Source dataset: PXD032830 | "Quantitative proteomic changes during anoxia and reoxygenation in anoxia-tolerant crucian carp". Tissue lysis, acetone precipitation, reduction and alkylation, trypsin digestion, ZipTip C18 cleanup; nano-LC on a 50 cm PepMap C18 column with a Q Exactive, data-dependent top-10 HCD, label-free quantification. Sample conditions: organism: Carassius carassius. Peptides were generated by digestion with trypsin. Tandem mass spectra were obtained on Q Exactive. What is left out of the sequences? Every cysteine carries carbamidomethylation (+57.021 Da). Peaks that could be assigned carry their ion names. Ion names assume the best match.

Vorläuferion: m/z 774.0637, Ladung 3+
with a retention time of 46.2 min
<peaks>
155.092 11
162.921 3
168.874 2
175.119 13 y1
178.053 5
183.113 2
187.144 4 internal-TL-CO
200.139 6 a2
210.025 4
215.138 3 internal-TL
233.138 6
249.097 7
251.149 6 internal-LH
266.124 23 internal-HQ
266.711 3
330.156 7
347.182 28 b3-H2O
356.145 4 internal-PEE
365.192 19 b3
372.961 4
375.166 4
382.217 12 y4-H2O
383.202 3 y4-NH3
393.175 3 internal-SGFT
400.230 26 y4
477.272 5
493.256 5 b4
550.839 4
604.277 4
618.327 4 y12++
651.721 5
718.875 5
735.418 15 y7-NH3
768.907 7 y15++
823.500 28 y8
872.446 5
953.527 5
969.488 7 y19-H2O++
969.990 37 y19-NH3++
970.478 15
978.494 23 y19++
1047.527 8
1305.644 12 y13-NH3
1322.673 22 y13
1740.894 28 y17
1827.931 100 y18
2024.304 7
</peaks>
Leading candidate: NLHQSGFTLSGPEEAPVRPAGR
Probability: 90%
Modified residues: none | Monoisotopic mass: 2319.1720 Da | Matched intensity: 78% | Bonds covered: 9 of 21 | Neutral mass: 2319.169 Da | Order taken from the database: N1-H3, G6-F7, T8-L9, G11-E14, A15-R18, P19-G21